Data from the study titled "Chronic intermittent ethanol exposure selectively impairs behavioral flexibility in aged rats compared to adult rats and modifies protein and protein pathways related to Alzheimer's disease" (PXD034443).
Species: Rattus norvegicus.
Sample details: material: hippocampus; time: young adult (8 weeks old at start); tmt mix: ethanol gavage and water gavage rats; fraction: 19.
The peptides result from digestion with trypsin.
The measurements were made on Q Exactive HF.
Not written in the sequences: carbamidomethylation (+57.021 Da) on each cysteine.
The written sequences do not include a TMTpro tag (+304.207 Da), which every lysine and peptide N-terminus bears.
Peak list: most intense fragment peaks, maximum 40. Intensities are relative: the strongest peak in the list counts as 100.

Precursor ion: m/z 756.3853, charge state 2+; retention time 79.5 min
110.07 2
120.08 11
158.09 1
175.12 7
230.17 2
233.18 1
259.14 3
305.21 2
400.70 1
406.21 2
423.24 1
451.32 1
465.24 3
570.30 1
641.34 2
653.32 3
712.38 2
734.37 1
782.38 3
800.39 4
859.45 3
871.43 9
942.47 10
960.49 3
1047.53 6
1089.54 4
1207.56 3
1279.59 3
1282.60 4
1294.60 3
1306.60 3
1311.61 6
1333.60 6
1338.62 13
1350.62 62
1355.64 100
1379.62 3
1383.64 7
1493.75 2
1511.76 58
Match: CSTFAAFFTR
Probability correct: 99%
Not ruled out: -
Formula: C63[13C]7H103N15[15N]2O18S; Calculated monoisotopic mass: 1510.7563 Da; Precursor mass error: -0.2 ppm; Cleavages seen: 8 of 9; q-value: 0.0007; Protein match: Transketolase (Tkt, P50137); Observed mass: 1510.756 Da; Peptide ends: one end was not made by the enzyme; Residues the ladder does not order: F8-T9
Matched peaks: y1 +R = 175.12, y3 +FT = 423.24, y4 +F = 570.30, y5 +A = 641.34, y6 +A = 712.38, y7 +F = 859.45, y8 +T = 960.49, y9 +S = 1047.53, b1 +C = 465.24, b3 +ST = 653.32, b4 +F = 800.39, b5 +A = 871.43, b6 +A = 942.47, b7 +F = 1089.54, y1-NH3 = 158.09, y2-NH3 = 259.14, y3-NH3 = 406.21, b4-H2O = 782.38, precursor = 1511.76, imm. F = 120.08, intact tag = 305.21